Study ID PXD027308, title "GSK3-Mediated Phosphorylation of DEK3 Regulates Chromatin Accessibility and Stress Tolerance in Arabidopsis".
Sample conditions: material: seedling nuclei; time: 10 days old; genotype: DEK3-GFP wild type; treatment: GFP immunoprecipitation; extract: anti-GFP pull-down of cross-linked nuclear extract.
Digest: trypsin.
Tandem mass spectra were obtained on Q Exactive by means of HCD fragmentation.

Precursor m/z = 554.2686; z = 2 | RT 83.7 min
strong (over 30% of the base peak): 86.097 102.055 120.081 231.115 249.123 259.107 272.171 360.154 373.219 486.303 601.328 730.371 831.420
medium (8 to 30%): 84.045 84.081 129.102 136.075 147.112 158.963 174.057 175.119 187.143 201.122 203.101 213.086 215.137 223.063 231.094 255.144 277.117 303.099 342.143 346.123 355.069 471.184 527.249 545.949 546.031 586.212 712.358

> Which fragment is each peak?
249.12 → a2
601.33 → y5
272.17 → y2
86.10 → imm(L/I)
373.22 → y3
120.08 → imm(F)
486.30 → y4
831.42 → y7
730.37 → y6
102.06 → a1
259.11 → b2-H2O
360.15 → b3-H2O
175.12 → y1
84.05 → imm(E-H2O)
346.12 → internal TED
277.12 → b2
255.14 → y2-NH3
712.36 → y6-H2O
187.14 → internal LT-CO
215.14 → internal LT

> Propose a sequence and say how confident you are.
EFTEDLTPR, 99%